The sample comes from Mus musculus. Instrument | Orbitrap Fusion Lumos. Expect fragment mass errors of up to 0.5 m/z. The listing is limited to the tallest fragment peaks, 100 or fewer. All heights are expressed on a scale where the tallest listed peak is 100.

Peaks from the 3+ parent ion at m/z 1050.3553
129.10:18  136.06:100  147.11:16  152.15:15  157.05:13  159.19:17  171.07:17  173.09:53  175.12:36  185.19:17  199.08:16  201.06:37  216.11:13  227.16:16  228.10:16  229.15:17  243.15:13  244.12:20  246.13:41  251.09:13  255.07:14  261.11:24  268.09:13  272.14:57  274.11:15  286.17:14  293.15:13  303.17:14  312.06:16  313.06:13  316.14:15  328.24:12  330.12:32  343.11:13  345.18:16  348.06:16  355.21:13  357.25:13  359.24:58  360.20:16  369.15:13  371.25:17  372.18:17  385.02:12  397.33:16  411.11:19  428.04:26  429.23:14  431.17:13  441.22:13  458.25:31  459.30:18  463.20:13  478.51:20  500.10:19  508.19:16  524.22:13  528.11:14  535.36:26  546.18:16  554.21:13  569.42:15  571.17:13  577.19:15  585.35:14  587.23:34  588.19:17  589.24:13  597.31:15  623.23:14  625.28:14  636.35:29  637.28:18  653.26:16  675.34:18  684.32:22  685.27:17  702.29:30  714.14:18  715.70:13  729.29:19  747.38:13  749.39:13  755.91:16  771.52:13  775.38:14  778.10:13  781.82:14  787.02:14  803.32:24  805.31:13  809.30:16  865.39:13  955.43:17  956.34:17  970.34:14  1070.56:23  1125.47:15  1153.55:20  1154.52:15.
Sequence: none found
Measured neutral mass: 3148.044 Da